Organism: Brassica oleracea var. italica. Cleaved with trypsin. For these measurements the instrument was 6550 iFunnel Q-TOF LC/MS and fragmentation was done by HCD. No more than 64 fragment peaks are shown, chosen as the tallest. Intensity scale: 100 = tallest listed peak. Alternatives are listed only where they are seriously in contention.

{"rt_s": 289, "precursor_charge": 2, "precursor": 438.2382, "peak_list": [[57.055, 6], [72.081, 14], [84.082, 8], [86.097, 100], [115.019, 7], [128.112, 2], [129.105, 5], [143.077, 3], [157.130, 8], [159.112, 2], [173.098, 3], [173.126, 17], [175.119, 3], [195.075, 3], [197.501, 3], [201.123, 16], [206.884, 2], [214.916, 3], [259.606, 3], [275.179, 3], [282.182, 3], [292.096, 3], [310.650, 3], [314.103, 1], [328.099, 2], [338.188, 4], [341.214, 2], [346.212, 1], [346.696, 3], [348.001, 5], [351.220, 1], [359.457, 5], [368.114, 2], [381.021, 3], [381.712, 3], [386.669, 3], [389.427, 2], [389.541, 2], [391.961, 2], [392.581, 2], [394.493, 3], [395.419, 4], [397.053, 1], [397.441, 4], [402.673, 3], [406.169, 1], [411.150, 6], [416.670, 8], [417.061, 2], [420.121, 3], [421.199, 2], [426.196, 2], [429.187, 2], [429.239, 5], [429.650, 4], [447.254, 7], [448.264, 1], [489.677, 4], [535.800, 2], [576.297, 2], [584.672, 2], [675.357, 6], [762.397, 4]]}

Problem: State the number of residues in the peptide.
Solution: Number of residues: 8.

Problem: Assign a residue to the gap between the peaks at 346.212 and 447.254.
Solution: The two peaks differ by 101.042; this matches threonine (T), residue mass 101.048.

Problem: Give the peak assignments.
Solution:
immonium L/I 86.10
a2 173.13
b2 201.12
immonium V 72.08
immonium K-NH3 84.08
y4 447.25
y6 675.36
b4 429.24
y6^2 338.19
y7 762.40
b3-H2O 282.18
y5 576.30
y3 346.21

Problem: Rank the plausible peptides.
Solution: ISVETAQK [90%]

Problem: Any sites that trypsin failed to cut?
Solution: No missed sites.

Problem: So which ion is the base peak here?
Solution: You are looking at immonium L/I at m/z 86.097, which corresponds to the immonium ion of leucine or isoleucine.

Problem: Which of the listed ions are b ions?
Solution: b2 and b4.